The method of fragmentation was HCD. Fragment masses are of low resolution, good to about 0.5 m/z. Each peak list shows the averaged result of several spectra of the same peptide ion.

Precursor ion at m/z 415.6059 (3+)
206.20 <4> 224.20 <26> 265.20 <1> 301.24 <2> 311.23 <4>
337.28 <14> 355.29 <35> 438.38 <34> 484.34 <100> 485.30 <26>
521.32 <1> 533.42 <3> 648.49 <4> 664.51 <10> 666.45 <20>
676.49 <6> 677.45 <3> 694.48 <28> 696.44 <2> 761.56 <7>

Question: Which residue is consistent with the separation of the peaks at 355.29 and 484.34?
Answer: A gap of 129.05 fits glutamate (E), residue mass 129.04.

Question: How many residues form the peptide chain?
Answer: Residue count: 11.

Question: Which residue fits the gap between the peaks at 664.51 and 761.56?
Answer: Delta = 97.05; match: proline (P) (residue mass 97.05).

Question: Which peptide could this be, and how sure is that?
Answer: RVVEPLITL[Label:13C(6)]AK
Reliability: confident, 99%

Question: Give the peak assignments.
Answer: 337.28 (y3) | 355.29 (b3) | 438.38 (y4) | 484.34 (b4) | 485.30 (b4 isotope) | 533.42 (y5-H2O) | 664.51 (y6) | 666.45 (a6) | 676.49 (b6-H2O) | 694.48 (b6) | 761.56 (y7)

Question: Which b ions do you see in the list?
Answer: b3, b4 and b6.

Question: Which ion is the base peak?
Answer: At m/z 484.34 the ion is b4, which denotes the first 4 residues (RVVE), charge 1+.